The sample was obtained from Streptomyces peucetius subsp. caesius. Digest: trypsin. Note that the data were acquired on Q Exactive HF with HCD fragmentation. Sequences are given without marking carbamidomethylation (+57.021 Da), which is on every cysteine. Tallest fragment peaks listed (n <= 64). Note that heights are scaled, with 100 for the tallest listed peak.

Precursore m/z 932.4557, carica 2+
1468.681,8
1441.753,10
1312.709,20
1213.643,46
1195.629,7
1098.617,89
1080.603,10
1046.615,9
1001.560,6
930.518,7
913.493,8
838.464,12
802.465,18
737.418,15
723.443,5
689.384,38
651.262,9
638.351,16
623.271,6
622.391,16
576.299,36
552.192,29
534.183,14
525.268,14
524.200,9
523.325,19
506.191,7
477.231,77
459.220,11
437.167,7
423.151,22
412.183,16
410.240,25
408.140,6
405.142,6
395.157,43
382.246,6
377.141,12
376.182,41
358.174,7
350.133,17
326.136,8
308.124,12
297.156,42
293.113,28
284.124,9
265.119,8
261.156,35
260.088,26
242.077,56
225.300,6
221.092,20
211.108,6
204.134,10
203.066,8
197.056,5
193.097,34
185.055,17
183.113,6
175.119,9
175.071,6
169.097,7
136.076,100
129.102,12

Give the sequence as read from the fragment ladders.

Charge 2+ and m/z 932.4557 put the neutral mass of the precursor at 1862.897 Da.

y-ion ladder, read starting at the C-terminus, from H2O plus a proton (19.018):
y2 204.134: +185.116 = a gap consistent with G + K
y3 261.156: +57.022 = G
y4 376.182: +115.026 = a gap consistent with D
y5 477.231: +101.049 = T
y6 576.299: +99.068 = V
y7 689.384: +113.085 = L/I
y8 802.465: +113.081 = L/I
y9 930.518: +128.053 = Q
y10 1001.560: +71.042 = A
y11 1098.617: +97.057 = P
y12 1213.643: +115.026 = D
y13 1312.709: +99.066 = V
y14 1441.753: +129.044 = E
Gap from the last y ion to MH+: 422.15 = a gap, not read here

b-ion ladder, read starting at the N-terminus, from a single proton (1.007):
b2 203.066: +202.059 = a gap consistent with A + M, or D + S
b3 260.088: +57.022 = G
b4 423.151: +163.063 = Y
b5 552.192: +129.041 = E
b6 651.262: +99.070 = V

So far the sequence reads (202.059 Da)GYEVDPAQLLVT(115.026 Da)G(185.116 Da), with masses in place of the unread parts. L = Leu or Ile.

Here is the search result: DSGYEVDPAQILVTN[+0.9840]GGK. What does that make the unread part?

202.059 Da is DS, whose residues add up to 202.059.
115.026 Da is N[+0.9840], whose residues add up to 115.027.
185.116 Da is GK, whose residues add up to 185.116.
The whole peptide comes to 1862.890 Da, against 1862.897 measured.

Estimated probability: 99%
Ion assignments: [(136.076, "Imm-Y"), (1098.617, "y11+"), (477.231, "y5+"), (242.077, "b3-H2O+"), (1213.643, "y12+"), (395.157, "a4+"), (297.156, "PAQ internal"), (376.182, "y4+"), (689.384, "y7+"), (576.299, "y6+"), (261.156, "y3+"), (193.097, "GY-CO internal"), (552.192, "b5+"), (293.113, "YE internal"), (260.088, "b3+"), (410.240, "PAQI internal"), (423.151, "b4+"), (1312.709, "y13+"), (221.092, "GY internal"), (523.325, "PAQIL internal"), (802.465, "y8+"), (350.133, "GYE internal"), (185.055, "b2-H2O+"), (412.183, "DPAQ internal"), (622.391, "PAQILV internal"), (534.183, "b5-H2O+"), (129.102, "y1-H2O+"), (308.124, "SGY internal"), (459.220, "y5-H2O+"), (1080.603, "y11-H2O+"), (204.134, "y2+"), (1441.753, "y14+"), (284.124, "DPA internal"), (651.262, "b6+"), (524.200, "a5+"), (265.119, "YE-CO internal"), (203.066, "b2+"), (913.493, "y9-NH3+"), (358.174, "y4-H2O+"), (930.518, "y9+"), (437.167, "SGYE internal"), (169.097, "PA internal"), (1195.629, "y12-H2O+"), (623.271, "a6+"), (1001.560, "y10+"), (405.142, "b4-H2O+"), (175.071, "a2+")]